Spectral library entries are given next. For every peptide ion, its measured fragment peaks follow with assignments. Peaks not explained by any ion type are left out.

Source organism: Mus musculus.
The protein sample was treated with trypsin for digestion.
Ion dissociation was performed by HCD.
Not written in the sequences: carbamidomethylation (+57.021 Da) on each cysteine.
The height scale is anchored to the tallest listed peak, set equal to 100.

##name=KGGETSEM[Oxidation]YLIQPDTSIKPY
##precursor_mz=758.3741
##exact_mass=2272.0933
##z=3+
101.071 (28) [imm. Q]  136.076 (100) [imm. Y]  185.092 (6) [PD-CO internal]  189.087 (6) [TS internal]
213.087 (15) [PD internal]  226.155 (6) [KP internal]  242.150 (15) [IQ internal]  242.187 (7) [IK internal]
279.134 (53) [y2]  314.135 (18) [PDT internal]  401.167 (22) [PDTS internal]  407.229 (33) [y3]
409.671 (8) [b8-H2O 2+]  418.677 (30) [b8 2+]  460.740 (23) [y8 2+]  473.234 (7) [b5]
500.208 (22) [b9 2+]  514.251 (22) [PDTSI internal]  515.765 (13) [y9-H2O 2+]  607.346 (6) [y5]
642.347 (31) [PDTSIK internal]  689.310 (17) [b7]  708.393 (15) [y6]  772.350 (8) [b8-CH4SO]
823.420 (9) [y7]  836.346 (71) [b8]  920.473 (75) [y8]  935.411 (14) [b9-CH4SO]
971.414 (7) [a9]  999.409 (97) [b9]  1030.523 (8) [y9-H2O]  1031.508 (22) [y9-NH3]
1048.492 (17) [b10-CH4SO]  1084.497 (6) [a10]  1094.480 (6) [b10-H2O]  1112.493 (66) [b10]
1225.579 (27) [b11]  1353.638 (11) [b12]
END
Certainty: secure, 99%